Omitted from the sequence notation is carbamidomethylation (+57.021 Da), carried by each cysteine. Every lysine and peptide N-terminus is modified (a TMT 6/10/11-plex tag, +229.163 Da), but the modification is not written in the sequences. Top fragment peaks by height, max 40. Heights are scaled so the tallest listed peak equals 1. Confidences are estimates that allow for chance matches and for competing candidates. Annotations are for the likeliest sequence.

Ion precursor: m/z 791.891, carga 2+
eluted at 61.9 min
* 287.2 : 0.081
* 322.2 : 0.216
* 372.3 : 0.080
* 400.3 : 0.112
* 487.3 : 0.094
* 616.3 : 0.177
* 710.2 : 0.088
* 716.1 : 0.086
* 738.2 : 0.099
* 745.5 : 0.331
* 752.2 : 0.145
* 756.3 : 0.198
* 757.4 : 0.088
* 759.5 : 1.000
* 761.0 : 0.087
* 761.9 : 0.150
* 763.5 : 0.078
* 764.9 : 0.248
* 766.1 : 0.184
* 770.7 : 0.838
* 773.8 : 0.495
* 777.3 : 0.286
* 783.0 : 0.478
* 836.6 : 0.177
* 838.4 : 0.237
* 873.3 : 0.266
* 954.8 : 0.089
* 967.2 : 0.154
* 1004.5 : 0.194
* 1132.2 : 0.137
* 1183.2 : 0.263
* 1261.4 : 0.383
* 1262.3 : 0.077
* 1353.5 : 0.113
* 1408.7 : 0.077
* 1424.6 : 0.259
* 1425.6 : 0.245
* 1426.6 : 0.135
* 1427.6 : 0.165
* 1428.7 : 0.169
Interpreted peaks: 322.2 (y2 +FR), 710.2 (y5 +MQE), 838.4 (y6 +Q), 967.2 (y7 +E), 1183.2 (y9 +SQ[+0.9840]), 287.2 (b1 +G), 400.3 (b2 +I), 487.3 (b3 +S), 616.3 (b4 +Q[+0.9840]), 745.5 (b5 +E), 873.3 (b6 +Q), 1004.5 (b7 +M), 1132.2 (b8 +Q), 1261.4 (b9 +E), 1408.7 (b10 +F), 372.3 (a2), 783.0 (precursor-H2O++), 1262.3 (b9 isotope)
Top candidate: GISQ[+0.9840]EQMQEFR - 99%
PTMs: deamidation on Q4 | Chemical formula: C64[13C]4H108N17[15N]O23S | Share of listed intensity explained: 39% | Bonds covered: 10 of 10 | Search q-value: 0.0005 | Organism: Homo sapiens | Precursor neutral mass: 1581.767 Da

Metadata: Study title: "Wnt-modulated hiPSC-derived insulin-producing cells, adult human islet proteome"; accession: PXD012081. Species: Homo sapiens. Sample conditions: run type: fraction series; material: hiPSC-derived pancreatic endocrine cells and adult pancreatic islets (mixed in TMT pool); extract: basic pH reversed-phase peptide fraction. Digestion: trypsin. Fragmentation was carried out by CID, with Orbitrap Fusion as the instrument. The fragment scans are low resolution (about ±0.5 m/z).